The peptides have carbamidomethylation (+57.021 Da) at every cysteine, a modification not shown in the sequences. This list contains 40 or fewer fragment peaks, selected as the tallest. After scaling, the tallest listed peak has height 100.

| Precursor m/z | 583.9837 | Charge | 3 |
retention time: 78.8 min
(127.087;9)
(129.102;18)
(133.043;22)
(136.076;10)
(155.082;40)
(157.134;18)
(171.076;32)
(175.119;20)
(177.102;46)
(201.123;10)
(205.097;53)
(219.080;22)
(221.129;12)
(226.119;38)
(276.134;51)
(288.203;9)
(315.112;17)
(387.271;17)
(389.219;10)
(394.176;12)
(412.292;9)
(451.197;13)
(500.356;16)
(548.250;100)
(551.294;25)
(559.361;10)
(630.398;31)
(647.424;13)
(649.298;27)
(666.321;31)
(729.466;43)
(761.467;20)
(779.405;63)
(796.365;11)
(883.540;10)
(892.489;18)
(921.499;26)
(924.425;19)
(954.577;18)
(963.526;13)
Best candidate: KGILFAVPGAFTPGCSK
Estimated confidence: 0.99
Modifications: only the fixed ones | Calculated mass: 1748.9284 Da | Share of listed intensity explained: 46% | Cleavages seen: 11 of 16 | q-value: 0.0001 | Measured neutral mass: 1748.929 Da
Peak annotations:
  394.176 y(3)
  451.197 y(4)
  548.250 y(5)
  649.298 y(6)
  796.365 y(7)
  924.425 y(9)
  412.292 b(4)
  559.361 b(5)
  630.398 b(6)
  729.466 b(7)
  883.540 b(9)
  954.577 b(10)
  129.102 y(1)-H2O
  226.119 int(PGA)
  276.134 int(GAF)
  315.112 int(PGC)
  133.043 immonium C(cam)

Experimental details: Proteolytic enzyme: trypsin. These spectra were measured on Q Exactive.